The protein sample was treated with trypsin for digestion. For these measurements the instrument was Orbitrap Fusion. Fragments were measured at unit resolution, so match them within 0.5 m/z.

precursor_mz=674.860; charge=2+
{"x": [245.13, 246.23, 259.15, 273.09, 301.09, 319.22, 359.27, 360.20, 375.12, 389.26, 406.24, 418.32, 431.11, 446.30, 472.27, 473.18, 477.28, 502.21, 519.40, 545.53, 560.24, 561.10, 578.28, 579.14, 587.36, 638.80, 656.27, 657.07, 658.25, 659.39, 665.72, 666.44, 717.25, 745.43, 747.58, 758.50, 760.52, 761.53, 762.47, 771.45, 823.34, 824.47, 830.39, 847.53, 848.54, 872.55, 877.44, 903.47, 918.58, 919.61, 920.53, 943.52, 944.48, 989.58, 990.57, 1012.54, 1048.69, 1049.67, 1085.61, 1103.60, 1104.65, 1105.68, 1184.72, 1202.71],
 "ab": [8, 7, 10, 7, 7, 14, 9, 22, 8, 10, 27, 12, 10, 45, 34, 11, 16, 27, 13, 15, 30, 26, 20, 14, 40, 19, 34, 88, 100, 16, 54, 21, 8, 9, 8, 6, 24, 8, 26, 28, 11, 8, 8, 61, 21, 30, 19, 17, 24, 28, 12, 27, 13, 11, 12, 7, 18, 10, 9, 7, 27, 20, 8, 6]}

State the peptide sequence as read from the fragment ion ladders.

At charge 2+, a precursor m/z of 674.860 gives a neutral mass of 1347.705 Da.

The y ladder begins at 19.018 (water plus a proton) and is read from the C-terminus:
y2 246.23: +227.21 = possibly A + R, or K/Q + V, or L/I + N
y3 359.27: +113.04 = L/I
y4 446.30: +87.03 = S
y5 545.53: +99.23 = V
y7 760.52: +214.99 = possibly K/Q + S, or N + T
y8 847.53: +87.01 = S
y9 918.58: +71.05 = A
y10 989.58: +71.00 = A
y11 1104.65: +115.07 = D
Interval from the last y ion to the full peptide (MH+): 244.06 = possibly D + E, or F + P, or L/I + M, or M(+15.99) + P

b series, reading in from the N-terminus, initial value a proton (1.007):
b2 245.13: +244.12 = possibly D + E, or F + P, or L/I + M, or M(+15.99) + P
b3 360.20: +115.07 = D
b4 431.11: +70.91 = A
b5 502.21: +71.10 = A
b(n) 903.47: +401.26 = an unresolved gap
b(n) 990.57: +87.10 = S
b(n) 1103.60: +113.03 = L/I
b(n) 1202.71: +99.11 = V
(MH+ - H2O) less the final b ion: 127.99 = K/Q

Sequence with mass gaps: {244.12}DAAS{214.99}VSLV(K/Q). L = Leu or Ile.

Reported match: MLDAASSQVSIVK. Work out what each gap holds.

ML accounts for the 244.12 gap (calc. 244.125).
SQ accounts for the 214.99 gap (calc. 215.091).
Total: 1347.707 Da calculated, 1347.705 Da from the precursor.

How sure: 0.99
Ion assignments:
- 246.23: y2
- 359.27: y3
- 446.30: y4
- 545.53: y5
- 760.52: y7
- 847.53: y8
- 918.58: y9
- 989.58: y10
- 1104.65: y11
- 245.13: b2
- 360.20: b3
- 431.11: b4
- 502.21: b5
- 903.47: b9
- 990.57: b10
- 1103.60: b11
- 1202.71: b12
- 658.25: b7-H2O
- 1085.61: b11-H2O
- 1184.72: b12-H2O
- 665.72: precursor-H2O 2+
- 659.39: b7-H2O iso1
- 761.53: y7 iso1
- 848.54: y8 iso1
- 1105.68: y11 iso1